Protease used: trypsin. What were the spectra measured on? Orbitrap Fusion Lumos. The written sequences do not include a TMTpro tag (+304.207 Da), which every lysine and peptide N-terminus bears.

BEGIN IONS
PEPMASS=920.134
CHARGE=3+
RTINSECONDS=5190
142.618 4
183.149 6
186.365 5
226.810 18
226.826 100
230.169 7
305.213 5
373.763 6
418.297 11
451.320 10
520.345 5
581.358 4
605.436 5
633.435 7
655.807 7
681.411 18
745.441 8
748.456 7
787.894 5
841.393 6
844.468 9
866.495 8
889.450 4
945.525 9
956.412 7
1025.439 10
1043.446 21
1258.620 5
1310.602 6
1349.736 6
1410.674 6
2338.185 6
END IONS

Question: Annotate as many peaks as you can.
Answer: 451.320 (y1 +K), 681.411 (y3 +TE), 844.468 (y4 +Y), 945.525 (y5 +T), 1349.736 (y9), 841.393 (b4), 956.412 (b5 +N[Deamidated]), 1043.446 (b6 +S), 1310.602 (b9 +PLG), 1025.439 (b6-H2O), 305.213 (tag ion)

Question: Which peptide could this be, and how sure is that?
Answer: YEEDN[Deamidated]SPLGVIGSFTYTEK (0.99)

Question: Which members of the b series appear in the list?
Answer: b4, b5, b6 and b9.

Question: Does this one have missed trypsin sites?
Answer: None.